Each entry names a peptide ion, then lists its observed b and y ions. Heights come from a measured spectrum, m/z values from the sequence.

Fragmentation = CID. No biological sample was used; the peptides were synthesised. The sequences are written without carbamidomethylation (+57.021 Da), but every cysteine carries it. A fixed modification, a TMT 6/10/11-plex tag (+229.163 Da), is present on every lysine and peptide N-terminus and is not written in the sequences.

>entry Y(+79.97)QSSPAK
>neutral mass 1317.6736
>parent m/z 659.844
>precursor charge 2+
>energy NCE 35
"ProductMz","Height","Annotation"
"943.412","35","b6"
"872.375","8","b5"
"846.488","21","y6"
"775.323","14","b4"
"718.430","29","y5"
"688.290","10","b3"
"631.398","44","y4"
"601.258","34","b2"
"544.366","100","y3"
"473.200","29","b1"
"447.313","35","y2"
"423.748","2","y6 2+"
"376.276","72","y1"
"359.718","2","y5 2+"
"316.202","3","y4 2+"

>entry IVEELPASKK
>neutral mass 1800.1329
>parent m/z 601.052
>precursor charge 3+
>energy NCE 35
"ProductMz","Height","Annotation"
"1230.782","1","y7"
"1101.740","2","y6"
"1068.614","1","b8"
"988.656","24","y5"
"981.582","3","b7"
"891.603","5","y4"
"820.566","7","y3"
"813.492","51","b5"
"733.534","3","y2"
"729.950","100","y9 2+"
"713.440","13","b9 2+"
"700.408","40","b4"
"680.416","32","y8 2+"
"615.895","22","y7 2+"
"571.365","15","b3"
"551.373","53","y6 2+"
"494.831","67","y5 2+"
"446.305","3","y4 2+"
"442.323","13","b2"
"410.786","10","y3 2+"
"376.276","13","y1"
"367.270","4","y2 2+"
"343.254","24","b1"
"188.642","2","y1 2+"

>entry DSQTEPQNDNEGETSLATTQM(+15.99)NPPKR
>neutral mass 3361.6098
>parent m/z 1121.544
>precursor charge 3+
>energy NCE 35
"ProductMz","Height","Annotation"
"1673.709","5","b13"
"1594.756","16","b25 2+"
"1509.717","26","y25 2+"
"1501.836","5","y11"
"1487.645","16","b11"
"1388.752","11","y10"
"1358.602","5","b10"
"1351.648","11","y22 2+"
"1317.715","5","y9"
"1287.127","100","y21 2+"
"1244.559","37","b9"
"1216.667","5","y8"
"1174.571","5","y19 2+"
"1060.036","47","y17 2+"
"1015.489","11","b7"
"938.493","16","y15 2+"
"845.461","11","y13 2+"
"840.525","5","y5"
"790.378","84","b5"
"726.482","16","y4"
"661.335","16","b4"
"659.361","5","y9 2+"
"560.288","11","b3"
"363.745","5","y4 2+"

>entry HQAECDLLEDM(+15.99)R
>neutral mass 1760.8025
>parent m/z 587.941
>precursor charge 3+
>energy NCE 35
"ProductMz","Height","Annotation"
"1196.593","1","b8"
"1083.509","2","b7"
"1067.450","5","y8"
"970.425","4","b6"
"907.419","8","y7"
"855.398","1","b5"
"794.353","2","b11 2+"
"792.392","9","y6"
"720.835","15","b10 2+"
"698.298","2","y11 2+"
"695.367","10","b4"
"679.308","34","y5"
"663.321","12","b9 2+"
"598.750","10","y9 2+"
"566.224","51","y4"
"542.258","65","b7 2+"
"534.228","6","y8 2+"
"495.288","4","b2"
"485.716","100","b6 2+"
"437.181","9","y3"
"428.203","13","b5 2+"
"396.700","1","y6 2+"
"367.229","6","b1"
"348.187","12","b4 2+"
"340.158","2","y5 2+"
"322.154","14","y2"
"283.616","5","y4 2+"
"248.147","5","b2 2+"

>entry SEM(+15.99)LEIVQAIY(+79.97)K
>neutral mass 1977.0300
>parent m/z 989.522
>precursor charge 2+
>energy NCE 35
"ProductMz","Height","Annotation"
"1661.842","2","y11"
"1602.769","7","b11"
"1532.800","3","y10"
"1385.764","5","y9"
"1359.739","18","b10"
"1272.680","5","y8"
"1246.655","16","b9"
"1175.618","18","b8"
"1143.638","18","y7"
"1047.559","23","b7"
"1030.554","28","y6"
"948.491","100","b6"
"931.485","30","y5"
"835.407","20","b5"
"831.425","2","y11 2+"
"803.427","32","y4"
"766.904","2","y10 2+"
"732.389","19","y3"
"706.364","7","b4"
"636.844","1","y8 2+"
"619.305","33","y2"
"593.280","5","b3"
"515.780","1","y6 2+"
"446.245","7","b2"
"376.276","19","y1"
"317.202","2","b1"

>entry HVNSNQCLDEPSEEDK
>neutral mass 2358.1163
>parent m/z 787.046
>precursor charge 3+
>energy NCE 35
"ProductMz","Height","Annotation"
"1426.658","14","b10"
"1297.616","4","b9"
"1290.626","2","y9"
"1182.589","3","b8"
"1177.542","10","y8"
"1069.505","3","b7"
"1062.515","9","y7"
"992.431","6","b15 2+"
"934.918","32","b14 2+"
"933.473","65","y6"
"909.474","8","b6"
"870.396","9","b13 2+"
"846.883","1","y12 2+"
"836.420","9","y5"
"805.875","2","b12 2+"
"762.359","5","b11 2+"
"749.388","8","y4"
"725.832","2","y10 2+"
"713.833","100","b10 2+"
"667.372","2","b4"
"649.311","48","b9 2+"
"645.817","2","y9 2+"
"620.345","14","y3"
"591.798","6","b8 2+"
"580.340","4","b3"
"535.256","15","b7 2+"
"531.761","1","y7 2+"
"491.303","10","y2"
"467.240","24","y6 2+"
"466.298","4","b2"
"455.241","7","b6 2+"
"391.211","1","b5 2+"
"376.276","9","y1"
"367.229","2","b1"

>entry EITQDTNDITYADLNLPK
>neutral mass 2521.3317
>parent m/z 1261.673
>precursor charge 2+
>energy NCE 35
"ProductMz","Height","Annotation"
"1950.002","2","y15"
"1936.934","18","b15"
"1822.891","16","b14"
"1821.943","8","y14"
"1709.807","46","b13"
"1706.916","28","y13"
"1605.869","7","y12"
"1594.780","18","b12"
"1523.743","14","b11"
"1491.826","7","y11"
"1376.799","38","y10"
"1360.679","18","b10"
"1263.715","1","y9"
"1162.667","20","y8"
"1146.548","93","b8"
"1031.521","13","b7"
"1026.028","6","y16 2+"
"999.604","26","y7"
"928.567","20","y6"
"917.478","9","b6"
"911.475","3","y14 2+"
"816.430","67","b5"
"813.540","58","y5"
"701.403","19","b4"
"700.456","16","y4"
"586.413","14","y3"
"573.345","11","b3"
"473.328","100","y2"
"472.297","18","b2"
"376.276","6","y1"
"359.213","5","b1"

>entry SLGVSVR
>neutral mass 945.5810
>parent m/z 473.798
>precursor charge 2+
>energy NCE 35
"ProductMz","Height","Annotation"
"772.477","51","b6"
"673.408","100","b5"
"630.393","29","y6"
"586.376","69","b4"
"517.309","23","y5"
"487.308","27","b3"
"430.286","16","b2"
"361.219","6","y3"
"317.202","20","b1"
"315.700","2","y6 2+"
"274.187","7","y2"
"230.648","23","y4 2+"
"175.119","58","y1"

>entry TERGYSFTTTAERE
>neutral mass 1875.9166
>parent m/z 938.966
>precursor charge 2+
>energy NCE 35
"ProductMz","Height","Annotation"
"1573.770","16","b12"
"1546.713","2","y13"
"1444.727","3","b11"
"1417.671","4","y12"
"1373.690","3","b10"
"1272.642","3","b9"
"1261.570","22","y11"
"1204.548","5","y10"
"1171.594","2","b8"
"1070.547","6","b7"
"1041.485","6","y9"
"954.453","4","y8"
"923.478","4","b6"
"865.439","100","b13 2+"
"836.446","6","b5"
"807.384","6","y7"
"787.388","22","b12 2+"
"773.860","9","y13 2+"
"722.867","9","b11 2+"
"709.339","35","y12 2+"
"706.337","4","y6"
"687.349","12","b10 2+"
"673.383","6","b4"
"636.825","2","b9 2+"
"631.288","2","y11 2+"
"616.362","7","b3"
"605.289","4","y5"
"586.301","2","b8 2+"
"504.241","3","y4"
"460.260","9","b2"
"433.204","2","y3"
"331.218","3","b1"
"304.162","6","y2"

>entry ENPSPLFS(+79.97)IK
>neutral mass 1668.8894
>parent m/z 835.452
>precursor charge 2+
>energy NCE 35
"ProductMz","Height","Annotation"
"1311.691","8","y9"
"1294.628","9","b9"
"1197.648","16","y8"
"1181.544","5","b8"
"1100.595","13","y7"
"1014.546","14","b7"
"1013.563","13","y6"
"916.511","12","y5"
"867.477","9","b6"
"803.427","100","y4"
"754.393","13","b5"
"657.341","24","b4"
"656.358","8","y3"
"599.328","6","y8 2+"
"570.308","4","b3"
"550.801","2","y7 2+"
"489.360","28","y2"
"473.256","38","b2"
"376.276","40","y1"
"359.213","13","b1"

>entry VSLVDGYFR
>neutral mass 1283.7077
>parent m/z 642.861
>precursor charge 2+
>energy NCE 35
"ProductMz","Height","Annotation"
"1110.603","8","b8"
"963.535","13","b7"
"956.484","20","y8"
"869.452","4","y7"
"800.472","8","b6"
"756.367","4","y6"
"743.450","95","b5"
"657.299","2","y5"
"628.423","9","b4"
"542.272","100","y4"
"529.355","8","b3"
"485.251","2","y3"
"416.271","5","b2"
"329.239","10","b1"
"322.187","1","y2"

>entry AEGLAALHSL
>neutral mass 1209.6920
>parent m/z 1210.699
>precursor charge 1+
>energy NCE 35
"ProductMz","Height","Annotation"
"1079.605","41","b9"
"992.573","59","b8"
"910.499","6","y9"
"855.514","100","b7"
"781.457","7","y8"
"742.430","77","b6"
"724.435","1","y7"
"671.393","37","b5"
"611.351","1","y6"
"600.355","20","b4"
"540.314","1","y5"
"487.271","8","b3"
"430.250","5","b2"

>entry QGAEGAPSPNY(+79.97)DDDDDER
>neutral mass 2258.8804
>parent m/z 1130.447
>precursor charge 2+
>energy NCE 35
"ProductMz","Height","Annotation"
"1956.733","39","b16"
"1902.666","8","y17"
"1845.645","2","y16"
"1841.706","20","b15"
"1774.608","1","y15"
"1726.680","23","b14"
"1645.565","31","y14"
"1611.653","32","b13"
"1588.543","10","y13"
"1517.506","70","y12"
"1496.626","34","b12"
"1420.454","16","y11"
"1381.599","7","b11"
"1333.422","40","y10"
"1236.369","6","y9"
"1138.569","3","b10"
"1122.326","5","y8"
"1024.526","4","b9"
"927.473","42","b8"
"887.807","1","y15 2+"
"879.296","10","y7"
"840.441","5","b7"
"823.286","2","y14 2+"
"764.269","45","y6"
"743.389","100","b6"
"672.351","42","b5"
"649.242","30","y5"
"615.330","50","b4"
"534.215","26","y4"
"486.287","19","b3"
"419.188","17","y3"
"415.250","9","b2"
"358.229","8","b1"

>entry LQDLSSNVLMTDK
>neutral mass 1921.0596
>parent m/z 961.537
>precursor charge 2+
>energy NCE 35
"ProductMz","Height","Annotation"
"1579.820","10","y12"
"1546.798","54","b12"
"1451.761","13","y11"
"1431.771","6","b11"
"1336.734","68","y10"
"1330.724","18","b10"
"1223.650","33","y9"
"1199.683","30","b9"
"1136.618","19","y8"
"1086.599","36","b8"
"1049.586","10","y7"
"987.531","25","b7"
"935.543","15","y6"
"873.488","10","b6"
"836.475","43","y5"
"786.456","17","b5"
"723.391","31","y4"
"699.424","23","b4"
"592.350","27","y3"
"586.340","100","b3"
"491.303","11","y2"
"471.313","16","b2"
"376.276","63","y1"
"343.254","11","b1"